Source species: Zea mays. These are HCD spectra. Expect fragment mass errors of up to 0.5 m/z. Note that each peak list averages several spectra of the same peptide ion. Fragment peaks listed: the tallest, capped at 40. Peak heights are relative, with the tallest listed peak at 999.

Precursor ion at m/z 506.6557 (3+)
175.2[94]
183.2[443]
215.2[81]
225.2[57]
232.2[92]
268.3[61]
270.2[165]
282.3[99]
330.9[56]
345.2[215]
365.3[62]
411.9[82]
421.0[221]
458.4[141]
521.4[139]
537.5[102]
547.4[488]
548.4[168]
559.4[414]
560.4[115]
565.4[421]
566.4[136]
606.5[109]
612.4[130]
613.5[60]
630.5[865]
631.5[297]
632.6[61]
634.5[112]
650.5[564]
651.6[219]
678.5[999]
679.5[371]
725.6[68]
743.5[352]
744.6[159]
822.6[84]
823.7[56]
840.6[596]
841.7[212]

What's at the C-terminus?
Arginine (R)

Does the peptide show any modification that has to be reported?
None.

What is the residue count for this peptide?
Residue count: 14.

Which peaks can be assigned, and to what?
y1 +R (175.2), y2 +G (232.2), y3 +I (345.2), y4 +L (458.4), y5 +T (559.4), y6 +A (630.5), y7 +L (743.5), y8 +P (840.6), y8 2+ (421.0), b2 +RL (270.2), b5 +PPT (565.4), b6 +L (678.5), y2-NH3 (215.2), y6-H2O (612.4), y7-H2O (725.6), y8-H2O (822.6), y8-H2O 2+ (411.9), b5-H2O (547.4), a6 (650.5), y5 iso1 (560.4), b5 iso1 (566.4), y6 iso1 (631.5), b6 iso1 (679.5), y7 iso1 (744.6), y8-H2O iso1 (823.7), y8 iso1 (841.7)

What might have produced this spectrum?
{"RLPPTLPLATLIGR": "confident"}

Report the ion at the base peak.
mz=678.5; ion=b6; description=the first 6 residues (RLPPTL), charge 1+

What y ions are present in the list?
y1, y2, y3, y4, y5, y6, y7 and y8.

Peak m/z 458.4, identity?
The annotation at m/z 458.4 is y4, which stands for the last 4 residues (LIGR), charge 1+.

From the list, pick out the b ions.
b2, b5 and b6.